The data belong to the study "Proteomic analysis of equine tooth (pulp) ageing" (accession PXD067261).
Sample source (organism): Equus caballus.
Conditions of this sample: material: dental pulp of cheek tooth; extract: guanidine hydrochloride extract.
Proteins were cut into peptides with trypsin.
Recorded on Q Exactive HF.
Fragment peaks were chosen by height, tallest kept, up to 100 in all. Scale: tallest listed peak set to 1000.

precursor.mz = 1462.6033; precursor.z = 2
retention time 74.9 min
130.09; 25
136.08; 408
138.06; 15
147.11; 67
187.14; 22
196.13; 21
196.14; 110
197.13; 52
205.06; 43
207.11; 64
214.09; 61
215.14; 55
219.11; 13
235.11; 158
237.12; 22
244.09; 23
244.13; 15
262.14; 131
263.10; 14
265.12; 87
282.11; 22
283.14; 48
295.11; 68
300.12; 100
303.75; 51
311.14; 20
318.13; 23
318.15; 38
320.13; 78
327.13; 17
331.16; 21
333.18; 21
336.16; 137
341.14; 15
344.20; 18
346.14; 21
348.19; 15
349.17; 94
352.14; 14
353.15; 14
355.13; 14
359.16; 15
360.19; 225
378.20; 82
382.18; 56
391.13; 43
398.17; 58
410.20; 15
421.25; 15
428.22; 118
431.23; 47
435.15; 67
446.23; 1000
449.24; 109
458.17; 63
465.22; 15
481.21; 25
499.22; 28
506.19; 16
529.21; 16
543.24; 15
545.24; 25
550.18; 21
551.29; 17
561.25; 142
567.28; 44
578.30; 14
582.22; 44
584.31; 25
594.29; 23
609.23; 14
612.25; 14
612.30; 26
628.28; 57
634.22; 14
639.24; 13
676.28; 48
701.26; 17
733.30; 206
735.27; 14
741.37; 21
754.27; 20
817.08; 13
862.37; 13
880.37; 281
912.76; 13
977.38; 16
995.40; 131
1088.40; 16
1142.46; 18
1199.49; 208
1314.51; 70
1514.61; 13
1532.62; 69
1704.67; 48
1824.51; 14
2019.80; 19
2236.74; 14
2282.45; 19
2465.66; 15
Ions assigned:
147.11 → y(1)+
262.14 → y(2)+
349.17 → y(3)+
446.23 → y(4)+
561.25 → y(5)+
676.28 → y(6)+
733.30 → y(7)+
880.37 → y(8)+
995.40 → y(9)+
1142.46 → y(10)+
1199.49 → y(11)+
1314.51 → y(12)+
1532.62 → y(14)+
1704.67 → y(16)+
215.14 → b(2)+
378.20 → b(3)+
449.24 → b(4)+
612.30 → b(5)+
130.09 → y(1)-NH3+
244.13 → y(2)-H2O+
331.16 → y(3)-H2O+
428.22 → y(4)-H2O+
543.24 → y(5)-H2O+
862.37 → y(8)-H2O+
977.38 → y(9)-H2O+
1514.61 → y(14)-H2O+
197.13 → b(2)-H2O+
360.19 → b(3)-H2O+
431.23 → b(4)-H2O+
594.29 → b(5)-H2O+
741.37 → b(6)-H2O+
187.14 → a(2)+
421.25 → a(4)+
584.31 → a(5)+
205.06 → M(ox)G internal
207.11 → YA-CO internal
219.11 → AF internal
235.11 → YA internal
237.12 → TY-CO internal
244.09 → GGE internal
263.10 → FD internal
265.12 → TY internal
282.11 → DPS-H2O internal
283.14 → YF-CO internal
295.11 → FM(ox) internal
300.12 → DPS internal
311.14 → YF internal
318.15 → TYA-H2O internal
320.13 → FDG internal
336.16 → TYA internal
352.14 → FM(ox)G internal
382.18 → AYF internal
391.13 → M(ox)GGE internal
398.17 → YAY internal
435.15 → DGFD internal
458.17 → YFM(ox) internal
499.22 → TYAY internal
529.21 → AYFM(ox) internal
545.24 → YAYF internal
136.08 → Imm-Y
Hits:
1) LTYAYFM(ox)GGEAGDAFDGFDFGDDPSDK (prob. 99%)
PTMs: oxidation on M7 | Chemical formula: C131H174N28O47S | Monoisotopic mass: 2923.1807 Da | Backbone bonds with an ion: 18 of 26 | Organism: Equus caballus | Measured neutral mass: 2923.192 Da